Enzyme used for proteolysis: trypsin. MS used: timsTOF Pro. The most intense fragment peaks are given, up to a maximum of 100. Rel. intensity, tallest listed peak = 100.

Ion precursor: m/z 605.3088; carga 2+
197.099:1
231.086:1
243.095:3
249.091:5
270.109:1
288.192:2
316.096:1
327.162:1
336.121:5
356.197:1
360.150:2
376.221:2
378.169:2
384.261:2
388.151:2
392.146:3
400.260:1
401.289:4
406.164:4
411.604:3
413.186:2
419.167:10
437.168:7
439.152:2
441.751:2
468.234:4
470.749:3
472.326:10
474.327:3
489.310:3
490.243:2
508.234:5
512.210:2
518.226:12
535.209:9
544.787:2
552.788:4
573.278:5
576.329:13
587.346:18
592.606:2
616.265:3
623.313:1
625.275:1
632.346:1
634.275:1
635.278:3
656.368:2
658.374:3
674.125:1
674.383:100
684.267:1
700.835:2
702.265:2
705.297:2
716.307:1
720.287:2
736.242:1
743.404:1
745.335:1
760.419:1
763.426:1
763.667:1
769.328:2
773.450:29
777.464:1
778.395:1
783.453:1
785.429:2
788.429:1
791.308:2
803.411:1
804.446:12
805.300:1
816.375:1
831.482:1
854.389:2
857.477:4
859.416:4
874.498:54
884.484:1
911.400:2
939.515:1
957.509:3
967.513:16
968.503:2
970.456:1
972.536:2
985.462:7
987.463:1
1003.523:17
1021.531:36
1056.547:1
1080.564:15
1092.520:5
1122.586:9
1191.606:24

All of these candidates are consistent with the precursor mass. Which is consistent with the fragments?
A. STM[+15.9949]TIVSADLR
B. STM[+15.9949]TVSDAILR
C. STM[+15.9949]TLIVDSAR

Candidate B: STM[+15.9949]TVSDAILR. b and y ions matched in the spectrum: 6 for A, 10 for B and 6 for C.

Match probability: 0.99
What each peak is:
- 249.091: internal-TM[+15.9949]
- 336.121: b3
- 384.261: y3-NH3
- 401.289: y3
- 437.168: b4
- 472.326: y4
- 518.226: b5-H2O
- 552.788: y10-H2O^2
- 587.346: y5
- 656.368: y6-H2O
- 674.383: y6
- 720.287: b7-H2O
- 745.335: b8-CH4SO
- 773.450: y7
- 857.477: y8-NH3
- 874.498: y8
- 1003.523: y9-H2O
- 1021.531: y9
- 1122.586: y10